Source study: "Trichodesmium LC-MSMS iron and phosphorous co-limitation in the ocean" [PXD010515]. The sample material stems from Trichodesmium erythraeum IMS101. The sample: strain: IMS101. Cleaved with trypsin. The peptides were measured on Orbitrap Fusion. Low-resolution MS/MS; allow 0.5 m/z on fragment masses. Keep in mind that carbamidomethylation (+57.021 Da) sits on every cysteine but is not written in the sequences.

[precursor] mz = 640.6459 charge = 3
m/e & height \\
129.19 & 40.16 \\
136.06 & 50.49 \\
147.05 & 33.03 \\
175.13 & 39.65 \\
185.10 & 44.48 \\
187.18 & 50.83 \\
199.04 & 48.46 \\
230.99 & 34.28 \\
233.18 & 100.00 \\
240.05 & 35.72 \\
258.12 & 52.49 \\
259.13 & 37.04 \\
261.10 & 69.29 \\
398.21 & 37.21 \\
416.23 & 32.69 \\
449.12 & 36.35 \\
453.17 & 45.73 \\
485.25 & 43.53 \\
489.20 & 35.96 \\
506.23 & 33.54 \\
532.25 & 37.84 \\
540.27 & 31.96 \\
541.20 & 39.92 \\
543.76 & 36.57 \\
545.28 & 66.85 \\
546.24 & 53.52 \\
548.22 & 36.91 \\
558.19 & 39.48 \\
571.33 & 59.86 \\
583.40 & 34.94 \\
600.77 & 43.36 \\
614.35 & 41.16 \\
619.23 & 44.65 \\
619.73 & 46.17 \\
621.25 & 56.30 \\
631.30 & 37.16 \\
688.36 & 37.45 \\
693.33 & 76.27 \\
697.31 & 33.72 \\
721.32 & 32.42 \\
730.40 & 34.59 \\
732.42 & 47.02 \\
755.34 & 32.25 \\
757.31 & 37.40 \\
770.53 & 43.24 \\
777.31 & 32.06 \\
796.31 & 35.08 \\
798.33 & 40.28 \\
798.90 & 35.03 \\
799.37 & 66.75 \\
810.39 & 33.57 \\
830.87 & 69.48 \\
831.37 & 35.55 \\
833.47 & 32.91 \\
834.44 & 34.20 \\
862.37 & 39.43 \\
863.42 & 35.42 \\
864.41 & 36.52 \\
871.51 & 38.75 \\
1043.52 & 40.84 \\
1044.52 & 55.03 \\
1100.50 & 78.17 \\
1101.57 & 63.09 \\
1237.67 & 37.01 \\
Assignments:
y1 +K	147.05
y4 +TEE	506.23
y5 +D	621.25
y7 +LV	833.47
y9 +PL	1043.52
y10 +G	1100.50
y11 +H	1237.67
y11++	619.73
y14++ +GSM	757.31
y15++ +M[+15.9949]	830.87
b2 +IF	261.10
b11++	600.77
a2	233.18
y10 iso1	1101.57
Suggested sequence: IFM[+15.9949]GSMHGPLLVDTEEK
Reliability: 70%
Could also be: IFMGSM[+15.9949]HGPLLVDTEEK (25%)
Positional isomers that this scan does not fully resolve.
Protein match: Dihydroorotase, multifunctional complex type (Tery_2177, Q113B6) | Location: 150-166